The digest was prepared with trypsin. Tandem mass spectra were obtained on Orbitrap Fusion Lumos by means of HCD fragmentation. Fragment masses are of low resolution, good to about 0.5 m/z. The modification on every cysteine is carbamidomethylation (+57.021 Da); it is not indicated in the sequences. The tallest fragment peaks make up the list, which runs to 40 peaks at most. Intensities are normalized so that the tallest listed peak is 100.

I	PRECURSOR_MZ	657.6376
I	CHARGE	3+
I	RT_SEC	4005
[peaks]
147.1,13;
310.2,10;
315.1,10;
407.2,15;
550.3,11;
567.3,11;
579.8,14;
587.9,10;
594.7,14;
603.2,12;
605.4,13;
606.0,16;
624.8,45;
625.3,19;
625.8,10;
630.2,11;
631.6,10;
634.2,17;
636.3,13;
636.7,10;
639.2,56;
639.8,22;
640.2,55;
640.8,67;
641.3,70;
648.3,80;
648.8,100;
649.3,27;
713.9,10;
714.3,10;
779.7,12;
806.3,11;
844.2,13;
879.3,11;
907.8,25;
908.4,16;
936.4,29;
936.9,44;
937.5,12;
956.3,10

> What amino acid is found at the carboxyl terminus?
K, lysine.

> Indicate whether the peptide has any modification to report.
Yes, it bears oxidation on M16.

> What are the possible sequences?
  VGGAEGTKLDDDFKDM[Oxidation]EK: 99%

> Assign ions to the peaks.
y1	147.1
b9++ or y6++	407.2
y9++ or b12++	579.8
y16+++	606.0
y17+++	624.8
y10++	636.3
y5-H2O	648.3
y13++	779.7
y14++	844.2
y15++	879.3
y16++	907.8
y17++	936.4

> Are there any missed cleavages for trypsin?
The peptide has 2, after K8 and K14.

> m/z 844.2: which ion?
Ion y14++ is the peak at m/z 844.2: the last 14 residues (EGTKLDDDFKDMEK), charge 2+.

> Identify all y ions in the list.
y1, y10, y13, y14, y15, y16 and y17.